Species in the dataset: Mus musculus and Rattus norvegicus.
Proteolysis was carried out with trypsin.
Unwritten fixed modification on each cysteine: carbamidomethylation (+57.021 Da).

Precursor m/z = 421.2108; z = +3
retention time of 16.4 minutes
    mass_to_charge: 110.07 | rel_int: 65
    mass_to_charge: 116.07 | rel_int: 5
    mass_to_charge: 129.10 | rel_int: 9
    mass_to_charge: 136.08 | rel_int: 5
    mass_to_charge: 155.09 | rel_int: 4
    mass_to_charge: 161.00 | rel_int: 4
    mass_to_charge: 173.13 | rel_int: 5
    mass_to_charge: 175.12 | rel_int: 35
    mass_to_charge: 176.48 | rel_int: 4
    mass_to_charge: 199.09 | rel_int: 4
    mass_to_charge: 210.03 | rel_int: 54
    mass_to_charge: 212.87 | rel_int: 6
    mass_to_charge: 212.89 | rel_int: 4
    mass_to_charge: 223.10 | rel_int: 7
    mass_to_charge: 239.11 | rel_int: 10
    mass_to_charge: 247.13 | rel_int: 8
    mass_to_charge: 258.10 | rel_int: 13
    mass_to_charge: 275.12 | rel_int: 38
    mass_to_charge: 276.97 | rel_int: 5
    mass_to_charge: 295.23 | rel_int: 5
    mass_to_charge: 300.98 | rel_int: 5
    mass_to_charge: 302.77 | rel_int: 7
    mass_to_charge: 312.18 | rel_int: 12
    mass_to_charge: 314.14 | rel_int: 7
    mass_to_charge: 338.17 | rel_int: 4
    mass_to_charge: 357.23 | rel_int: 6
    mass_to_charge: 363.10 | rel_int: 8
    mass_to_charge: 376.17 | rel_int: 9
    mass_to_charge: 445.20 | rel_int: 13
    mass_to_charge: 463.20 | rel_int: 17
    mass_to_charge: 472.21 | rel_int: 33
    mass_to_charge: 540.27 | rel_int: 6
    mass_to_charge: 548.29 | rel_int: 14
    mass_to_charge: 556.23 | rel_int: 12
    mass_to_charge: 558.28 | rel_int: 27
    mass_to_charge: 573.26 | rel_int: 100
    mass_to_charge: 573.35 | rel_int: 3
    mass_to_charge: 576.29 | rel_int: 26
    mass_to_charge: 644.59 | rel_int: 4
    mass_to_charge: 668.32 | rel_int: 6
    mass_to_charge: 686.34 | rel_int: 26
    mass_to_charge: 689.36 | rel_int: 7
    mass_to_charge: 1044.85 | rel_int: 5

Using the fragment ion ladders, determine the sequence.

With m/z 421.2108 and charge 3+, the precursor has a neutral mass of 1260.611 Da.

y ladder, starting at 19.018 for water plus a proton, read from the C-terminus:
y1 175.12: +156.10 = R
y2 312.18: +137.06 = H
y3 472.21: +160.03 = C(+57.02)
y4 573.26: +101.05 = T
y5 686.34: +113.08 = L/I
From the last y ion to the intact peptide (MH+): 575.28 = an open gap

b series read N-terminus first; origin at a proton (1.007):
b2 275.12: +274.11 = a gap consistent with H + H
b3 376.17: +101.05 = T
b4 463.20: +87.03 = S
b5 576.29: +113.09 = L/I

Reading, N- to C-terminus: <gap 274.11>TSLLTCHR (unresolved stretches are given as masses). Leu and Ile weigh the same, so both are written L.

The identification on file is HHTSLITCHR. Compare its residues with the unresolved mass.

The gap of 274.11 is HH, calculated 274.118.
The peptide's calculated mass is 1260.615 Da.

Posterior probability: 99%
Peak identities: 110.07 [imm H] | 175.12 [y1] | 223.10 [b4-H2O(2+)] | 239.11 [internal HT] | 247.13 [a2] | 275.12 [b2] | 312.18 [y2] | 376.17 [b3] | 445.20 [b4-H2O] | 463.20 [b4] | 472.21 [y3] | 548.29 [a5] | 556.23 [y4-NH3] | 558.28 [b5-H2O] | 573.26 [y4] | 576.29 [b5] | 686.34 [y5]